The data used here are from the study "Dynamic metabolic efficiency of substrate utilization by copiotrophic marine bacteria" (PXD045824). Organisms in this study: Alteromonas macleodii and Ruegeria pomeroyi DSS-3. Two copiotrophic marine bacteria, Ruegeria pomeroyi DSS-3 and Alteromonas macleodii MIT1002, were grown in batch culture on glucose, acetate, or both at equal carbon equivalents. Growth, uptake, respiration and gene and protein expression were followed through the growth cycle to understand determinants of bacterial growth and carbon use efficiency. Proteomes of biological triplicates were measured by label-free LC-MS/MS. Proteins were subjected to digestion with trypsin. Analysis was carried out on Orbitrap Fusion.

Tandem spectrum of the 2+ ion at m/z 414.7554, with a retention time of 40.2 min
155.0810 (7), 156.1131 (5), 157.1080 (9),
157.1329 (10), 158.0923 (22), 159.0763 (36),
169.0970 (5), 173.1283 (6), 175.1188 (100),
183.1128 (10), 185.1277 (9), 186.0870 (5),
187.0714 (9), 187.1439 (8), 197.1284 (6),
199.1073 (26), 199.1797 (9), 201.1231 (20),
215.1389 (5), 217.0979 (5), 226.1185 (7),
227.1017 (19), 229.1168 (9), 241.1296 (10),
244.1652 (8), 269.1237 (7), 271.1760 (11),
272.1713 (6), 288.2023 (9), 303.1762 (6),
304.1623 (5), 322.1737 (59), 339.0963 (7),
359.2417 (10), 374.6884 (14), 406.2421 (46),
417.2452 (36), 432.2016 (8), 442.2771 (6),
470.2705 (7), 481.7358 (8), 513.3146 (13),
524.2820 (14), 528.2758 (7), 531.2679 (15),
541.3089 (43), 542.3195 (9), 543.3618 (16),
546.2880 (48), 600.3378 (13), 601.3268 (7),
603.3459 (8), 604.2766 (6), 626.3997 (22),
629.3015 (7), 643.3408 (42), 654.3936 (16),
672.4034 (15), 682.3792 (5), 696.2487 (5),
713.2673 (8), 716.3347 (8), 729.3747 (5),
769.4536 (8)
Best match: REALAIR, 50%; else REALALR, 50%
I/L variants: identical fragment masses.
Precursor neutral mass: 827.496 Da
Peak labels (first sequence): 175.1188 y1, 288.2023 y2, 359.2417 y3, 543.3618 y5, 672.4034 y6, 470.2705 b4, 541.3089 b5, 654.3936 b6, 157.1080 y1-H2O, 158.0923 y1-NH3, 271.1760 y2-NH3, 269.1237 b2-NH3, 524.2820 b5-NH3, 442.2771 a4, 513.3146 a5, 626.3997 a6, 406.2421 precursor-NH3++